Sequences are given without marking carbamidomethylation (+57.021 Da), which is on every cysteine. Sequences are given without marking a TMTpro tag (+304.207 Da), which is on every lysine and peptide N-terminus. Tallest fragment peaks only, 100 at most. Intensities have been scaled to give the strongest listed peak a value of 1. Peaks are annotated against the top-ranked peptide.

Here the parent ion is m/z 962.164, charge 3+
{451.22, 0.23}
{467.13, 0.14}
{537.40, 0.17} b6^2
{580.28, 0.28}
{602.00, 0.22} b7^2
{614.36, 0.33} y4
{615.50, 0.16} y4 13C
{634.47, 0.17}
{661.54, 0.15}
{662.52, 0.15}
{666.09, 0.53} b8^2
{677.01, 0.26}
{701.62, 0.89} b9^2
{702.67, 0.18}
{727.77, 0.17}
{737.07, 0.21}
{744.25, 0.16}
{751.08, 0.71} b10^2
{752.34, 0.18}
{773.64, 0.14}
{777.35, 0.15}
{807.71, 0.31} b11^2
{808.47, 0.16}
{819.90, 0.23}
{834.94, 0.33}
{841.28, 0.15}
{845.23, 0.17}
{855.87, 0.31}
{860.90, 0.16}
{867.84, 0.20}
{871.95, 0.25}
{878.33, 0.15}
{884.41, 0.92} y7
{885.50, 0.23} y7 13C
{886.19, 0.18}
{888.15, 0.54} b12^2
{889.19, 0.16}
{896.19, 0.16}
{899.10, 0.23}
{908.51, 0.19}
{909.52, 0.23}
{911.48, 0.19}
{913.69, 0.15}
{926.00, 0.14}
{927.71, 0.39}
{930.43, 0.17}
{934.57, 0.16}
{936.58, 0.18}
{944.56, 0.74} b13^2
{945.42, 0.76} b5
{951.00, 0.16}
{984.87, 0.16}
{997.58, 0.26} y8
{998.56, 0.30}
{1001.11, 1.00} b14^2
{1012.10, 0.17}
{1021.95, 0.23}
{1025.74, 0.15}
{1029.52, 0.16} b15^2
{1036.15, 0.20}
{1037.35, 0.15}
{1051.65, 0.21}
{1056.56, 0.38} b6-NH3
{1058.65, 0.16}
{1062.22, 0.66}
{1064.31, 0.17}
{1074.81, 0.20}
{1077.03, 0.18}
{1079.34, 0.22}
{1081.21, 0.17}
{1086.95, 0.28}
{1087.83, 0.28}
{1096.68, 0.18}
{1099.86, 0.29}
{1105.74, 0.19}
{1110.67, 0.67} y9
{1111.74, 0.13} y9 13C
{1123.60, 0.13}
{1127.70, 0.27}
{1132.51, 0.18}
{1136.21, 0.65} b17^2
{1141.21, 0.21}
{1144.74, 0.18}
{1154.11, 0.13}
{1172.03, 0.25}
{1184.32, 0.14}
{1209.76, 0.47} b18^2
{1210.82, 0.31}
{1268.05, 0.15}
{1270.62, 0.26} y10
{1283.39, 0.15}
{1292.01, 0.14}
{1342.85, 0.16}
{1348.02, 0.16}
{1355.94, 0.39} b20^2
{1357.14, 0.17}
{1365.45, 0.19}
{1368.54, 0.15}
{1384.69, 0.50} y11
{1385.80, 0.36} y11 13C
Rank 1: LINYHQEQAVNCLLGNVFYER
Conf.: 0.99
Modified residues: only the fixed ones
Formula: C123[13C]7H199N33[15N]2O37S
Calculated mass: 2883.4662 Da
Share of listed intensity explained: 44%
Protein: Glycogen debranching enzyme (AGL, P35573)
Protein positions: 388-408
Precursor neutral mass: 2883.470 Da
Residues the ladder does not order: L1-H5, N16-V17, Y19-E20

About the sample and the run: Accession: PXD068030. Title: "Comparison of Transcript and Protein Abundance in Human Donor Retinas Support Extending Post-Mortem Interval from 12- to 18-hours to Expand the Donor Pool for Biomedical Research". organism=Homo sapiens. Recorded for this sample: material: retina (macular punch inferior to fovea); mixed in multiplex: post-mortem interval 12 h and 18 h, 7 donors; fraction: high pH fraction 90% acetonitrile. Digestion was done with trypsin. Precursors were fragmented using CID; instrument: Orbitrap Eclipse. Fragment tolerance: 0.5 m/z.